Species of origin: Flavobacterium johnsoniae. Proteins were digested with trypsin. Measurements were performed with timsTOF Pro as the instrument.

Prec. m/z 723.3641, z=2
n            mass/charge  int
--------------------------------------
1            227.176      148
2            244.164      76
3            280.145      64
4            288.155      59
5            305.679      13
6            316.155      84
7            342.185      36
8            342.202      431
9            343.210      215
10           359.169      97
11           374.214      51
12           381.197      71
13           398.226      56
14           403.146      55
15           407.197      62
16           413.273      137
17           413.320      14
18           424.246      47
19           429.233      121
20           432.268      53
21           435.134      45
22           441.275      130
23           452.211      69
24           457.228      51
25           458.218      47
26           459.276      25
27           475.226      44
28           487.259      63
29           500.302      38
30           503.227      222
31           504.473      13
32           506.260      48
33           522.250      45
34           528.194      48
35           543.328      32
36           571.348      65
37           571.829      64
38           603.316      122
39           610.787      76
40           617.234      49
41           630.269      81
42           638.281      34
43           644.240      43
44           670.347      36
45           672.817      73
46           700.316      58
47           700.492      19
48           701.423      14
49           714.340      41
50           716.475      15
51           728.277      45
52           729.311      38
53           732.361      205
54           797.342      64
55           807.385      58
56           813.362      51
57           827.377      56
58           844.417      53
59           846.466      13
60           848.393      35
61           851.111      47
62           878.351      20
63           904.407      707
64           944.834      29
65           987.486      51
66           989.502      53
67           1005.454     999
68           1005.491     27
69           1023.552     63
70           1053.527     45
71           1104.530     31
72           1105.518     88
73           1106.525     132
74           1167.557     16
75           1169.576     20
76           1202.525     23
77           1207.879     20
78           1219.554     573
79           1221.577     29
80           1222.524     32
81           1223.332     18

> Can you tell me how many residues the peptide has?
13 amino acid residues.

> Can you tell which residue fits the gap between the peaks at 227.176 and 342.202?
Difference 115.026, in line with aspartate (D) (residue mass 115.027).

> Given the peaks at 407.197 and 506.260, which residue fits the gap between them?
The gap equals 99.063 and corresponds to valine (V), which has a residue mass of 99.068.

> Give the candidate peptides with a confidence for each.
IIDVTGDEPVEMK [99%]

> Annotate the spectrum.
b2 at 227.176; b3 at 342.202; int(TGDE) at 403.146; y3 at 407.197; a4 at 413.273; int(IDVT) at 429.233; b4 at 441.275; y9 2+ at 503.227; y4 at 506.260; y5 at 603.316; y6-H2O at 714.340; y6 at 732.361; y8 at 904.407; y9 at 1005.454; y10 at 1104.530; y11-NH3 at 1202.525; y11 at 1219.554